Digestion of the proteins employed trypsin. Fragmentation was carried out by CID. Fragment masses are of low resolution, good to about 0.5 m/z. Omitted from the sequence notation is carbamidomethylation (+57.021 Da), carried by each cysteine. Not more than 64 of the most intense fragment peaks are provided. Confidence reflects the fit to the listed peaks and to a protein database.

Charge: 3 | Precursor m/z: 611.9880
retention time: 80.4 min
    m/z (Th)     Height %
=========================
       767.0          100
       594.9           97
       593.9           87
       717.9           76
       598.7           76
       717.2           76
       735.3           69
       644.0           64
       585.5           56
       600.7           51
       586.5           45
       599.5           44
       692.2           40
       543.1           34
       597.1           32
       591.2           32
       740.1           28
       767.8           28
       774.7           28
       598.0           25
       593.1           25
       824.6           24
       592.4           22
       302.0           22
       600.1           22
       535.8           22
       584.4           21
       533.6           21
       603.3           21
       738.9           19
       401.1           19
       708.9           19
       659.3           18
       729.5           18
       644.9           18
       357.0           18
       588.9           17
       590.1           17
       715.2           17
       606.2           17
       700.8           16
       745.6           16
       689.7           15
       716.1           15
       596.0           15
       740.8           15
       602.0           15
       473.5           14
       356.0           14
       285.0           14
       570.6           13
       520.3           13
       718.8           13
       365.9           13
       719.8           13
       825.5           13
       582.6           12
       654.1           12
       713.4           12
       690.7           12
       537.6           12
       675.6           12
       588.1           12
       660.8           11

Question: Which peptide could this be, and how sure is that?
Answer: WDVFSENLLADLKGAR
Confidence in the match: 0.99

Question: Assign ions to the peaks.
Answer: 767.0 -> y14++, 717.9 -> y13++, 644.0 -> y12++, 600.7 -> y11++, 824.6 -> y15++, 302.0 -> b2+, 535.8 -> y10++, 401.1 -> b3+, 659.3 -> y6+, 606.2 -> precursor-H2O+++